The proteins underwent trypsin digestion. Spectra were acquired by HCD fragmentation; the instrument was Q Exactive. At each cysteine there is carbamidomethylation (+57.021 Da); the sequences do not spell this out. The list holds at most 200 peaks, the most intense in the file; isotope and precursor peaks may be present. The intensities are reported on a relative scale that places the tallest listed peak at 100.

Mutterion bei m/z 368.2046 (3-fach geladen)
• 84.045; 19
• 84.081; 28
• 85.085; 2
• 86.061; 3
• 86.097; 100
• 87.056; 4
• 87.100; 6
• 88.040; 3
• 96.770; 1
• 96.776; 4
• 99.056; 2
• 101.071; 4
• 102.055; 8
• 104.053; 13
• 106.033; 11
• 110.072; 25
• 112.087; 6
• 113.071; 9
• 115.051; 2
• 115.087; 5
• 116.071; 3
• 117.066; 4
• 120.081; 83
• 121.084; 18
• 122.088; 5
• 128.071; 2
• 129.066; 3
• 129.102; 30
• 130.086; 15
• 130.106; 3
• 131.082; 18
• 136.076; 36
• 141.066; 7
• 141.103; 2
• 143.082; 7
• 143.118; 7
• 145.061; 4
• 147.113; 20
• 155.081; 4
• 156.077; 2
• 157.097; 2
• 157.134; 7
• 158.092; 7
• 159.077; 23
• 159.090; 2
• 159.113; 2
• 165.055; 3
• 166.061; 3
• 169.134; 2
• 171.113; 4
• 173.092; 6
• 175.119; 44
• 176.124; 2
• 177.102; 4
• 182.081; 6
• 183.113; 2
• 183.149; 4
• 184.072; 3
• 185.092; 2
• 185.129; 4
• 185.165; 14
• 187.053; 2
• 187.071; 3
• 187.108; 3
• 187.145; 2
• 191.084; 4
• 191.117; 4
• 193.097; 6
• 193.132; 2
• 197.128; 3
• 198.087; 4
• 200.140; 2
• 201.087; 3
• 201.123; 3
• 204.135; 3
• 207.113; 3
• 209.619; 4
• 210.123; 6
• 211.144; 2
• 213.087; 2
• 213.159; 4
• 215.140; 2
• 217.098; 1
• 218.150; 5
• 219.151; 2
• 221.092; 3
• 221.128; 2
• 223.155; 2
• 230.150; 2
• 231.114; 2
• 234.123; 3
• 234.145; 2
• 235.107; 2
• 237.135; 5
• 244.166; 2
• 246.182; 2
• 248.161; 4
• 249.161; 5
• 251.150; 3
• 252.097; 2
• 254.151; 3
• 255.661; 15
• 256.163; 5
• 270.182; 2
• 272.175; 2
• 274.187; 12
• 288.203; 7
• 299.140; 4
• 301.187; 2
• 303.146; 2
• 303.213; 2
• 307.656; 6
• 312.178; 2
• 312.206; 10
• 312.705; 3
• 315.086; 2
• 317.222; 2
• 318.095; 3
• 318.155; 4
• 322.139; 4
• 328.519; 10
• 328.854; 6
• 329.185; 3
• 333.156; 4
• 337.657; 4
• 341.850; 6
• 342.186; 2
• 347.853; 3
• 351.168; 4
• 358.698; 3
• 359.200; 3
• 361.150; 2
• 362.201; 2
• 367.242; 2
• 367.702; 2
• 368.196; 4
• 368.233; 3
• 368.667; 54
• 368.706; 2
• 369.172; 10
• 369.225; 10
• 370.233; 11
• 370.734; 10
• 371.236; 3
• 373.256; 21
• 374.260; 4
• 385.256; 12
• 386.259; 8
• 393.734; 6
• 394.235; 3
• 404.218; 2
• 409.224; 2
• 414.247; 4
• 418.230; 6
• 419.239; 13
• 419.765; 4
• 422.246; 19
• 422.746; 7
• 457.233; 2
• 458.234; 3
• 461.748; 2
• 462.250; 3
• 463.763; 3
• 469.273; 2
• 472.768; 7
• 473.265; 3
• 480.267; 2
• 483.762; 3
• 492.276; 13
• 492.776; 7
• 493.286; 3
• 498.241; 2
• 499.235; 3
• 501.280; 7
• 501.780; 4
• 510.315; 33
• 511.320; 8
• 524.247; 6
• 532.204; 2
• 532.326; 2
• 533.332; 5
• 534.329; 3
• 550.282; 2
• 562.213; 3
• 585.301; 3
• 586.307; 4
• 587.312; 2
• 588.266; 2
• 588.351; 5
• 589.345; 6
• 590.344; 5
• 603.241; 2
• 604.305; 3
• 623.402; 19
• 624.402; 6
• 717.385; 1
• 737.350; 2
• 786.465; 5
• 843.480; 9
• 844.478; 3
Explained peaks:
- immonium L/I, 86.097
- immonium L/I 13C, 87.100
- immonium H, 110.072
- immonium R-17, 112.087
- a2, 131.082
- immonium Y, 136.076
- b2-18, 141.066
- y1-17, 158.092
- b2, 159.077
- y1, 175.119
- y1 13C, 176.124
- int GY-28, 193.097
- int GY, 221.092
- int LH-28, 223.155
- int HV, 237.135
- int LH, 251.150
- y4^2+, 255.661
- y4^2+ 13C, 256.163
- y2, 274.187
- y5^2+, 312.206
- y5^2+ 13C, 312.705
- int TGY, 322.139
- p-18^3+, 362.201
- y3, 373.256
- y3 13C, 374.260
- y6^2+, 393.734
- y6^2+ 13C, 394.235
- y7^2+, 422.246
- y7^2+ 13C, 422.746
- y8-18^2+, 463.763
- y8^2+, 472.768
- y9-18^2+, 492.276
- y9-18^2+ 13C, 492.776
- y4-17, 493.286
- y9^2+, 501.280
- y9^2+ 13C, 501.780
- y4, 510.315
- y4 13C, 511.320
- y5, 623.402
- y5 13C, 624.402
- y6, 786.465
- y7, 843.480
- y7 13C, 844.478
Match: TGTGYLHVVR
Confidence: 0.99
Molecular formula: C49H79N15O14 | Calculated mass: 1101.5931 Da | Precursor mass error: -1.0 ppm | Intensity explained: 39% | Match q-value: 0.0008 | Neutral mass: 1101.592 Da | Specificity: one end was not made by the enzyme